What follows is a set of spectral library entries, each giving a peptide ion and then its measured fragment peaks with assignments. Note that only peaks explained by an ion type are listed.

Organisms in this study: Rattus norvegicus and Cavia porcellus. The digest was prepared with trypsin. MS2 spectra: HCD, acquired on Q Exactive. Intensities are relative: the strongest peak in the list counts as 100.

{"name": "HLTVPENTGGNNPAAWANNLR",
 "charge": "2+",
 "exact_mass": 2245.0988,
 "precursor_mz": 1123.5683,
 "data": [[175.1196, 13, "y1+"], [197.1289, 3, "int VP"], [199.1085, 4, "int PE-CO"], [215.1397, 4, "int LT"], [223.1561, 48, "a2+"], [227.1034, 5, "int PE"], [251.1511, 100, "b2+"], [288.2045, 3, "y2+"], [334.1885, 26, "b3-H2O+"], [341.1466, 5, "int PEN"], [352.1990, 27, "b3+"], [402.2479, 5, "y3+"], [423.2727, 6, "a4+"], [433.2574, 23, "b4-H2O+"], [451.2695, 9, "b4+"], [499.2656, 3, "y4-NH3+"], [516.2933, 5, "y4+"], [587.3282, 12, "y5+"], [756.3798, 3, "y6-NH3+"], [773.4084, 14, "y6+"], [844.4473, 10, "y7+"], [915.4849, 4, "y8+"], [995.5107, 5, "y9-NH3+"], [1012.5363, 31, "y9+"], [1109.5511, 4, "y10-NH3+"], [1126.5824, 11, "y10+"], [1240.6239, 3, "y11+"], [1297.6450, 5, "y12+"], [1354.6653, 12, "y13+"], [1455.7152, 8, "y14+"], [1569.7596, 9, "y15+"], [1778.8324, 11, "y17-NH3+"], [1795.8578, 61, "y17+"], [1894.9375, 6, "y18+"], [1978.9633, 3, "y19-NH3+"], [1995.9865, 10, "y19+"]]}
Match probability: 99%